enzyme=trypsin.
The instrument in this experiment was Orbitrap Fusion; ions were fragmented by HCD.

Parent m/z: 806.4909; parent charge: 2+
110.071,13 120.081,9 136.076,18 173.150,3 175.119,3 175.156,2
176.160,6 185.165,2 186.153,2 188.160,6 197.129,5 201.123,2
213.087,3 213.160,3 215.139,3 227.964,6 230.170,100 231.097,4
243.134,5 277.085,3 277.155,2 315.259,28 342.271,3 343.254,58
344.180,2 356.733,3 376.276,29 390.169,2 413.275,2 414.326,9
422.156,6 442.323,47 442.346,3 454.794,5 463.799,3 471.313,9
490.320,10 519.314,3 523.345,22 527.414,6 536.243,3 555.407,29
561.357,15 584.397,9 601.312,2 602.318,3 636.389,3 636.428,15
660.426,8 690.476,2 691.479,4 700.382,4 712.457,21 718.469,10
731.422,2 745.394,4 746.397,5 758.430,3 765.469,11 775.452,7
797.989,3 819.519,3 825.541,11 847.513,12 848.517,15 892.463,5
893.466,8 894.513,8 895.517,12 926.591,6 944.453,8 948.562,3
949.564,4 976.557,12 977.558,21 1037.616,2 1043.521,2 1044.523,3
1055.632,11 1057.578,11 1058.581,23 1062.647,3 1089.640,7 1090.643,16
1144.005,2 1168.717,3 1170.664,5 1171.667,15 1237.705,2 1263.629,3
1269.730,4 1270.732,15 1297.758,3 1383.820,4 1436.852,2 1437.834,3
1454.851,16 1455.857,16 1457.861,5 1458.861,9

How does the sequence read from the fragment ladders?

The precursor's neutral mass is 1610.967 Da, given m/z 806.4909 and charge 2+.

y series, read from the C-terminus, beginning at water plus a proton (19.018):
y1 376.276: +357.258 = K(+229.16)
y2 523.345: +147.069 = F
y3 636.428: +113.083 = L/I
y4 765.469: +129.041 = E
y5 894.513: +129.044 = E
y6 1057.578: +163.065 = Y
y7 1170.664: +113.086 = L/I
y8 1269.730: +99.066 = V
Gap between the last y ion and the whole peptide (MH+): 342.24 = L/I with the terminal +229.16

Start at 1.007 (a proton) and follow the b series from the N-terminus:
b1 343.254: +342.247 = L/I with the terminal +229.16
b2 442.323: +99.069 = V
b3 555.407: +113.084 = L/I
b4 718.469: +163.062 = Y
b5 847.513: +129.044 = E
b6 976.557: +129.044 = E
b7 1089.640: +113.083 = L/I
Gap between the last b ion and the whole peptide (MH+, less water): 504.32 = possibly F + K(+229.16)

Matched peptide: [TMT6plex]-LVLYEELFK[TMT6plex]. Calculated mass: 1610.969 Da. The steps do not tell L from I, so the letters chosen there are not shown by the ladders.

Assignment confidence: 0.99
What each peak is:
Imm-F 120.08
Imm-Y 136.08
cleaved tag 230.17
a1 315.26
b1 343.25
y1 376.28
a2 414.33
int. YEE 422.16
b2 442.32
y2 523.35
a3 527.41
b3 555.41
y3 636.43
a4 690.48
b4 718.47
y4 765.47
a5 819.52
b5 847.51
y5 894.51
a6 948.56
b6 976.56
y6 1057.58
b7 1089.64
y7 1170.66
y8 1269.73